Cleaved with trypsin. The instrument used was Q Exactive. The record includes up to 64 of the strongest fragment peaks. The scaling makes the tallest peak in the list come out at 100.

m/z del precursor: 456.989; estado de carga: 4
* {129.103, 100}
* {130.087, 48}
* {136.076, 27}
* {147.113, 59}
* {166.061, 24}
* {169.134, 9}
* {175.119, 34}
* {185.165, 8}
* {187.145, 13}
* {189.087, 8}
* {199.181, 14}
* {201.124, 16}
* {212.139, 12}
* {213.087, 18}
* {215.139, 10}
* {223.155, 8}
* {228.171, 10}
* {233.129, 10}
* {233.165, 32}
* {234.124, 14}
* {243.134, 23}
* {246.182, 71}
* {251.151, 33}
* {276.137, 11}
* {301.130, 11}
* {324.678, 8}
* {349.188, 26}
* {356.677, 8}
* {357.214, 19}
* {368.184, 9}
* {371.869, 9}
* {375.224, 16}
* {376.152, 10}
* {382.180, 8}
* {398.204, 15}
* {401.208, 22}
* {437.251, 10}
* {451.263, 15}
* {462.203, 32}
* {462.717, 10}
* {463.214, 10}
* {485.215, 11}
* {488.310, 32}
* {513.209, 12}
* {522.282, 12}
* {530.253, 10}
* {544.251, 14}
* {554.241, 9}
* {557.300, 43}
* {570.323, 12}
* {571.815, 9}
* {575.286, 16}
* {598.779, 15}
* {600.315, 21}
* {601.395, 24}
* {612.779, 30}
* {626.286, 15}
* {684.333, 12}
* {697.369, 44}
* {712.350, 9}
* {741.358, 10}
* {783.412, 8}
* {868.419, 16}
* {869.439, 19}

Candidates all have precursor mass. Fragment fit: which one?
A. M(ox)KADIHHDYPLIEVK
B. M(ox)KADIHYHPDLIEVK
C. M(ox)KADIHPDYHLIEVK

M(ox)KADIHPDYHLIEVK, labeled C. Compare the matched b and y ions: 13 for A, 13 for B and 16 for C.

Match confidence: secure, 99%
What each peak is:
ion	m/z
y1-H2O	129.103
y1-NH3	130.087
imm(Y)	136.076
y1	147.113
b2-CH4SO	212.139
y2-H2O	228.171
y2	246.182
b2	276.137
b6^2+	356.677
y3-H2O	357.214
y9^3+	371.869
y3	375.224
internal PDY	376.152
b4-CH4SO	398.204
y7^2+	451.263
b4	462.203
b8^2+	462.717
b8^2+ isotope	463.214
y4	488.310
internal HPDY	513.209
b9^2+	544.251
y9^2+	557.300
b5	575.286
y5	601.395
b10^2+	612.779
b6	712.350